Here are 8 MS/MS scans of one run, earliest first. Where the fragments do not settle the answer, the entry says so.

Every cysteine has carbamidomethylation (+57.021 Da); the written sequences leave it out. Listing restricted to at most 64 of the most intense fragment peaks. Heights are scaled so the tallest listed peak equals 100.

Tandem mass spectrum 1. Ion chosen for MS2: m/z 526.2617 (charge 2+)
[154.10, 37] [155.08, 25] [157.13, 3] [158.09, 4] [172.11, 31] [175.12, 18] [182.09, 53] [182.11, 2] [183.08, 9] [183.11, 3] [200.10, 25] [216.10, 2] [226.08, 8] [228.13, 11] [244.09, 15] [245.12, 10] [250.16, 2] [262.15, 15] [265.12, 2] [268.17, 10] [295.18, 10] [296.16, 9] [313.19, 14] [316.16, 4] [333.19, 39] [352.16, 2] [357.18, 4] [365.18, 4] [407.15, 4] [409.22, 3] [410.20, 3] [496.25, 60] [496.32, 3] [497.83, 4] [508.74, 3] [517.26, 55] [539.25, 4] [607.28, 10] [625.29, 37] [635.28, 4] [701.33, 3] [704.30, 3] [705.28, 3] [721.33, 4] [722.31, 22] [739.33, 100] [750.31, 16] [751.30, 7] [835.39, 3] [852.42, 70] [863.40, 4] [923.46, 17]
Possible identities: no confident match

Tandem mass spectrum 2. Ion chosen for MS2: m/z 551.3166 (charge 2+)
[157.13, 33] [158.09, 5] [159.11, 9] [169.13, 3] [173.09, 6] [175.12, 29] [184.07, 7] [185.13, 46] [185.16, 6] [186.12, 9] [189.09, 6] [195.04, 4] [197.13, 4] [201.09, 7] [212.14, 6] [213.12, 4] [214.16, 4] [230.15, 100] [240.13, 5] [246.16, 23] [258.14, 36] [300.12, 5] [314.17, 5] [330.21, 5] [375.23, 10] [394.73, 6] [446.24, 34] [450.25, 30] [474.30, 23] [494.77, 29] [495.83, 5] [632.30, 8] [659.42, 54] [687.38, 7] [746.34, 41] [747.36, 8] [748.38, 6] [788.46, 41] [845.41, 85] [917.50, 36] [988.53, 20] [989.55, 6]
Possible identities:
  LAEEGKVSIR: 90%
Bonds covered: 7 of 9
What each peak is:
659.42,y6
185.13,b2
788.46,y7
917.50,y8
157.13,a2
450.25,y8-H2O 2+
175.12,y1
494.77,y9 2+
474.30,y4
988.53,y9
375.23,y3
186.12,GK internal
201.09,AE internal
173.09,AE-CO internal
394.73,y7 2+
330.21,y6 2+
158.09,y1-NH3
314.17,b3

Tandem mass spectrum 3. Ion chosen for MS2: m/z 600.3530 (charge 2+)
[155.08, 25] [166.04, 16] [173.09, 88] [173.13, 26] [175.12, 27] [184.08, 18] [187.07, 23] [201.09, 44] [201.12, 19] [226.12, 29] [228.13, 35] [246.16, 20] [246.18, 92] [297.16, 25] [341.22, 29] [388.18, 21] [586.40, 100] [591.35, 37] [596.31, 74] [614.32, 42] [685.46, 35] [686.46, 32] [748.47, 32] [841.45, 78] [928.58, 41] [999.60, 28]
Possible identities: unknown

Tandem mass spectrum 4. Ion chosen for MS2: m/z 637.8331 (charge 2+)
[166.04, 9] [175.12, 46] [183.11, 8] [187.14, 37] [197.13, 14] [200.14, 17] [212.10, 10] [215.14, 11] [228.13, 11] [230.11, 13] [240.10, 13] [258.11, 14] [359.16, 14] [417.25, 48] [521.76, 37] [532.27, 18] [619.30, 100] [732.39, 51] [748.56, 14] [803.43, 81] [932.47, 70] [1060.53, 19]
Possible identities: unassigned

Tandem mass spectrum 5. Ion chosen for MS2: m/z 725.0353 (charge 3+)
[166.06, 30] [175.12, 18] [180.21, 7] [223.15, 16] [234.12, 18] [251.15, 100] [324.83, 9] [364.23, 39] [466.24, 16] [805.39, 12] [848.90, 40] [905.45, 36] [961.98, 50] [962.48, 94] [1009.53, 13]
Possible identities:
  IHLLSGLGINSERSDN[Deamidated]YQR: 65%
  IHLLSGLGIN[Deamidated]SERSDNYQR: 15%
Localization is not certain.
What each peak is, assuming the first:
251.15,b2
962.48,y17 2+ 13C
961.98,y17 2+
848.90,y15 2+
364.23,b3
905.45,y16 2+
175.12,y1
223.15,a2
466.24,y3
805.39,y14 2+

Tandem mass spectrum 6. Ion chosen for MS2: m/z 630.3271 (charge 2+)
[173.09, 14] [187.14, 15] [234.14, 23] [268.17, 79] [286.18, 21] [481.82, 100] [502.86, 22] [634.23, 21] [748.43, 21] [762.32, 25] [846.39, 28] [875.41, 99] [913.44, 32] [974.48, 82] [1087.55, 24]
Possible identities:
  ATLVIYDDLSK, carrying a sodium ion in place of a proton (+21.982 Da) at an undetermined site: 90%
What each peak is:
875.41,y7
974.48,y8
268.17,b3-H2O
913.44,b8
762.32,y6
1087.55,y9
234.14,y2
286.18,b3
173.09,b2

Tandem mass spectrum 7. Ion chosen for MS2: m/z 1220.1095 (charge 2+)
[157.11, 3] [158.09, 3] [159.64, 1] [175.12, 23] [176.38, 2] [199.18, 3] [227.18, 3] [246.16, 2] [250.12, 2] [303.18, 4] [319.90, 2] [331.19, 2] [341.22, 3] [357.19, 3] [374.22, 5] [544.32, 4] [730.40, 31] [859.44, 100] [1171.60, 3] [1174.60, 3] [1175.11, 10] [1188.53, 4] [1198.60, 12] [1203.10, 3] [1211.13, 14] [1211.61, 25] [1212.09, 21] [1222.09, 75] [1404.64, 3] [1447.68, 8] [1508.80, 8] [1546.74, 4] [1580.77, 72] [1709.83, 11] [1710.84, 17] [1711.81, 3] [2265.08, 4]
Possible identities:
  LINYCLVVGGTGPVDEWGIAGAR and a sodium ion in place of a proton (+21.982 Da), position not fixed by the fragments: 40%
What each peak is:
859.44,y8
1580.77,b15
730.40,y7
1211.61,prec-NH3 2+
175.12,y1
1710.84,b16 13C
1709.83,b16
374.22,y4
1546.74,y16-NH3
303.18,y3
544.32,y6
2265.08,b22
341.22,b3
227.18,b2
199.18,a2
157.11,y1-H2O
158.09,y1-NH3
357.19,y4-NH3
246.16,y2

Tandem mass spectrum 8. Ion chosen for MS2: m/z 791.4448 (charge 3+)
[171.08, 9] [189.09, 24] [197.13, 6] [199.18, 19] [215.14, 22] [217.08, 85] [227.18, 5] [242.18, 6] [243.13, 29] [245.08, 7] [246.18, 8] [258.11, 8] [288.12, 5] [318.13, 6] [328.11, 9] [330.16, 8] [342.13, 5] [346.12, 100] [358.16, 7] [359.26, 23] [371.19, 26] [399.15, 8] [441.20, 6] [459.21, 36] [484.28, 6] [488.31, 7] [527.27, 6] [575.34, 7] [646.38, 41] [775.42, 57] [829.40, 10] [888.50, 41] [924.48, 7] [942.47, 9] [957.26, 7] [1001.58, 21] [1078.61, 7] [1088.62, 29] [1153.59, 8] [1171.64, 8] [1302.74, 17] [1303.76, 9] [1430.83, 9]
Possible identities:
  TDEILEQLK[Methyl]SLSLLEASELVK: 55%
What each peak is:
346.12,b3
217.08,b2
775.42,y7
646.38,y6
888.50,y8
459.21,b4
1088.62,y10
243.13,EI internal
371.19,LEQ internal
189.09,a2
359.26,y3
215.14,EI-CO internal
1001.58,y9
199.18,IL-CO internal
829.40,b7
1430.83,y13
942.47,b8
328.11,b3-H2O
258.11,EQ internal
246.18,y2
330.16,SEL internal
488.31,y4
245.08,DE internal
575.34,y5
358.16,DEI internal
318.13,a3
441.20,b4-H2O
227.18,IL internal

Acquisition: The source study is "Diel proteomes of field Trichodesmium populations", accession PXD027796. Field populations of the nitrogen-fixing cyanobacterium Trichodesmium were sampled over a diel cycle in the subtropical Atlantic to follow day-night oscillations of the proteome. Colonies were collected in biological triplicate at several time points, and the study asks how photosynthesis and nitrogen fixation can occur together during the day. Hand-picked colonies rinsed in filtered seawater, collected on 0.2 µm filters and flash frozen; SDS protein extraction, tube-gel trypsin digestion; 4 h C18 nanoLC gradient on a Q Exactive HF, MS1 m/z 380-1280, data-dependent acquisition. Sample conditions: organism: Trichodesmium; material: colonies of mixed morphology; setting: open ocean surface, subtropical Atlantic; extract: SDS protein extract, tryptic digest. Protein digestion was performed with trypsin. These spectra were measured on Q Exactive HF.